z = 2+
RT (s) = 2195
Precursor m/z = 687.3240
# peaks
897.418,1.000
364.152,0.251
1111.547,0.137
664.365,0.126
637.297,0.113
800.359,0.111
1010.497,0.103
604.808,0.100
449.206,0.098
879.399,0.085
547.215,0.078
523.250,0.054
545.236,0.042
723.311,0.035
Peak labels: {"y5": 523.250, "y6": 637.297, "y7": 800.359, "y8": 897.418, "y8²⁺": 449.206, "y9": 1010.497, "b3": 364.152, "y8-H2O": 879.399, "int. PYNGD": 547.215}
Likeliest peptide: TDFLPYNGDGFK
Confidence in the match: probable, 90%
Intensity explained: 81% | Bond coverage: 5 of 11 | Protein match: Oxygen-evolving enhancer protein 2-1, chloroplastic (PSBP1, Q42029) | Protein positions: 93-104 | Species: Arabidopsis thaliana | Specificity: one end was not made by the enzyme

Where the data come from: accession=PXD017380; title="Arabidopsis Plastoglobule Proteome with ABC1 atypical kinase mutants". Derived from Arabidopsis thaliana. Sample conditions: strain: Col-0; time: 2.5 weeks growth; medium: soil, 16 hour photoperiod. Protease: trypsin. What were the spectra measured on? Q Exactive.